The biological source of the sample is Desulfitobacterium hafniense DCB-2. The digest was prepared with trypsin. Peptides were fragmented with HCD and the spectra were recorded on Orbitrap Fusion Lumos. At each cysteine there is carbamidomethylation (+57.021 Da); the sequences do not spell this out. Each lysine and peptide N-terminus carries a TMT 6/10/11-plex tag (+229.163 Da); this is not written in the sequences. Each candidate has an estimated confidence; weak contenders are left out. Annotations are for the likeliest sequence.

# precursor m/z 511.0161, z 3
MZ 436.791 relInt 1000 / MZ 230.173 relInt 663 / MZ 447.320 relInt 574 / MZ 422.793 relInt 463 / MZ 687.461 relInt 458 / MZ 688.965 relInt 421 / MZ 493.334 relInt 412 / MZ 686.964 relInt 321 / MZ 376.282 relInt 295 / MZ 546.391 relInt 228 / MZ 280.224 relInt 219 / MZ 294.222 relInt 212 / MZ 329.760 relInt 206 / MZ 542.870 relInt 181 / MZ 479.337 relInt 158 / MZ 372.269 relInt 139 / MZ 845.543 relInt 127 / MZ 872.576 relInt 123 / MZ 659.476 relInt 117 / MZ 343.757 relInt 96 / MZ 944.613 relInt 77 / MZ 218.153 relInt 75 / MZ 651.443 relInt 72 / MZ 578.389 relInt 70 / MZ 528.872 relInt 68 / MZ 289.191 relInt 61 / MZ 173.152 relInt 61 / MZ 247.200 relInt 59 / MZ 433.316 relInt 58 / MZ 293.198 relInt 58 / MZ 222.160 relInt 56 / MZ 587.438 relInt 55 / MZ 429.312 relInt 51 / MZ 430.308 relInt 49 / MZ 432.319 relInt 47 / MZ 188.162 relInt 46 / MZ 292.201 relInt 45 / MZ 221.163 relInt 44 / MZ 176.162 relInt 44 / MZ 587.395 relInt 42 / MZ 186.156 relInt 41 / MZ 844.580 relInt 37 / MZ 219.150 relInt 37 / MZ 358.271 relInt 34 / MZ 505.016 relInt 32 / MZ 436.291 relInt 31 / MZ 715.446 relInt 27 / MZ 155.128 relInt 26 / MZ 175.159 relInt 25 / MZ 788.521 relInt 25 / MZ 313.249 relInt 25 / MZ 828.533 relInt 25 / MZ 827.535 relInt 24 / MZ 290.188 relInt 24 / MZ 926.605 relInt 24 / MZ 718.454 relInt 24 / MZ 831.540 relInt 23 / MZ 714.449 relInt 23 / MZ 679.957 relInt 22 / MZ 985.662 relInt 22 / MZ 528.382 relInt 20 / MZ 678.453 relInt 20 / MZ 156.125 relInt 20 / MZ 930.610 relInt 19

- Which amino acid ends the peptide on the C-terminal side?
  Lysine, symbol K.

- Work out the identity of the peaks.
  [(376.282, "y1"), (447.320, "y2"), (546.391, "y3"), (659.476, "y4"), (788.521, "y5"), (845.543, "y6"), (944.613, "y7"), (587.438, "b1"), (294.222, "b1^2+"), (343.757, "b2^2+"), (372.269, "b3^2+"), (872.576, "b4"), (436.791, "b4^2+"), (985.662, "b5"), (493.334, "b5^2+"), (542.870, "b6^2+"), (578.389, "b7^2+"), (358.271, "y1-H2O"), (429.312, "y2-H2O"), (528.382, "y3-H2O"), (827.535, "y6-H2O"), (926.605, "y7-H2O"), (844.580, "a4"), (505.016, "prec-H2O^3+"), (230.173, "tag ion"), (828.533, "y6-H2O iso1")]

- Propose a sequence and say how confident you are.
  KVGELVAK
Confidence in the match: very strong
Runners-up: none

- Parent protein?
  Large ribosomal subunit protein uL18 (rplR, B8G1Y2), residues 78 to 85.

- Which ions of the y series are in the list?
  y1, y2, y3, y4, y5, y6 and y7.

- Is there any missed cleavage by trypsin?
  The number of missed sites is 1: after K1.